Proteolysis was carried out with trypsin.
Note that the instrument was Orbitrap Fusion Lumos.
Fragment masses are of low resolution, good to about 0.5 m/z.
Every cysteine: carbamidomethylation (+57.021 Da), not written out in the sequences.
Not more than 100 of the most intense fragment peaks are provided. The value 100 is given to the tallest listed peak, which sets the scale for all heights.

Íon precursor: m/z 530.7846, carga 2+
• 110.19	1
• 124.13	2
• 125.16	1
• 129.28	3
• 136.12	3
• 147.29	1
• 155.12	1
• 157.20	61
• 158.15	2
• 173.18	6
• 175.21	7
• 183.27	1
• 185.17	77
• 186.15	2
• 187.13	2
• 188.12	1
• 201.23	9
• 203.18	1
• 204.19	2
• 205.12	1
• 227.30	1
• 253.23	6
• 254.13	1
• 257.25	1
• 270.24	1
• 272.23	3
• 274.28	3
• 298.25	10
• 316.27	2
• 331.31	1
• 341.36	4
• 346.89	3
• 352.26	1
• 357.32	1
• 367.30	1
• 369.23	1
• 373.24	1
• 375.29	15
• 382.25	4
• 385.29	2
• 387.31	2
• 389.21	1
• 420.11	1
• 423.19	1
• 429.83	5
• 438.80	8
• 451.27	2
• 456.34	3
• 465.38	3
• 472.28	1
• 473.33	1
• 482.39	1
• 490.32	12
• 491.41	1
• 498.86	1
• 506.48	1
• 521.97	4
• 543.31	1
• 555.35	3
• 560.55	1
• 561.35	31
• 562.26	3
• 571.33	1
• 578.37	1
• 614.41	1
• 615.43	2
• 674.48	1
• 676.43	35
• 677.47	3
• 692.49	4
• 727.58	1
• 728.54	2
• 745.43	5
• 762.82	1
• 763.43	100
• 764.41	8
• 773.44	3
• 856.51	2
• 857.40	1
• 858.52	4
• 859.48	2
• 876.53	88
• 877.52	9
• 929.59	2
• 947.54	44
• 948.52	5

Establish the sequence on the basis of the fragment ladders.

The precursor ion (m/z 530.7846, charge 2+) has a neutral mass of 1059.555 Da.

y ions in order from the C-terminus, measured from water plus a proton (19.018):
y1 175.21: +156.19 = R
y2 274.28: +99.07 = V
y3 375.29: +101.01 = T
y4 490.32: +115.03 = D
y5 561.35: +71.03 = A
y6 676.43: +115.08 = D
y7 763.43: +87.00 = S
y8 876.53: +113.10 = L/I
y9 947.54: +71.01 = A
From: last y ion; to: whole peptide (MH+); difference: 113.02 = L/I

b ions read from the N-terminal end; the starting point is a proton (1.007):
b2 185.17: +184.16 = a gap, perhaps A + L/I, or P + S
b3 298.25: +113.08 = L/I

Sequence matched: IALSDADTVR (theoretical mass 1059.556 Da). Caveat: nothing in these steps tells L from I.

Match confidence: firm
Peak labels: y(1) (175.21), y(2) (274.28), y(3) (375.29), y(4) (490.32), y(5) (561.35), y(6) (676.43), y(7) (763.43), y(7)^2+ (382.25), y(8) (876.53), y(8)^2+ (438.80), y(9) (947.54), b(2) (185.17), b(3) (298.25), y(7)-H2O (745.43), a(2) (157.20), p-H2O^2+ (521.97), y(4) isotope (491.41), y(5) isotope (562.26), y(6) isotope (677.47), y(7) isotope (764.41), y(8) isotope (877.52), y(9) isotope (948.52)